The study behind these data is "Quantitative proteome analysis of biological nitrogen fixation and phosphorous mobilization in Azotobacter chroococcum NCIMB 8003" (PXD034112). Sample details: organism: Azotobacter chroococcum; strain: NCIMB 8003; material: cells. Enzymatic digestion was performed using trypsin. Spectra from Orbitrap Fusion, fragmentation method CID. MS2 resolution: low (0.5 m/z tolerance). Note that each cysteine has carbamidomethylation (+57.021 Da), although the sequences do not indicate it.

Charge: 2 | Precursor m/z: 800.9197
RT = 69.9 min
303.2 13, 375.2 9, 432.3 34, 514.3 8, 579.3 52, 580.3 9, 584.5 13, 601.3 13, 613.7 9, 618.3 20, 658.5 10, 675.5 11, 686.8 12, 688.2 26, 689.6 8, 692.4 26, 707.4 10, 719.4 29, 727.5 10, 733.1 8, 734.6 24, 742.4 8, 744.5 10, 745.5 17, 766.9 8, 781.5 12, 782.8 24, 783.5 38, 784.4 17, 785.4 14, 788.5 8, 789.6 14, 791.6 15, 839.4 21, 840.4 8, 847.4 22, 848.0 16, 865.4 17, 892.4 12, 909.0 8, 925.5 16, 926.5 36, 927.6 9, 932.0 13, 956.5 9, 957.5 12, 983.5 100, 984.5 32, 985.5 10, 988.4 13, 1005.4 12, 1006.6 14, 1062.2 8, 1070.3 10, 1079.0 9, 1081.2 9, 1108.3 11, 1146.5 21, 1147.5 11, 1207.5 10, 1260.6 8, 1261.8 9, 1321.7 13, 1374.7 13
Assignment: ILNNYGSFLFEQR (confidence 99%)
Theoretical neutral mass: 1599.8045 Da; Mass error: +12.7 ppm; Share of listed intensity explained: 43%; Order not shown by the fragments: Q12-R13
Labelled peaks: {"y2": 303.2, "y3": 432.3, "y4": 579.3, "y5": 692.4, "y6": 839.4, "y7": 926.5, "y8": 983.5, "y9": 1146.5, "y10": 1260.6, "y11": 1374.7, "b5": 618.3, "b5-NH3": 601.3, "b8-NH3": 892.4, "y12++ or b7-H2O": 744.5, "y4 iso1": 580.3, "y6 iso1": 840.4, "y7 iso1": 927.6, "y8 iso1": 984.5, "y9 iso1": 1147.5}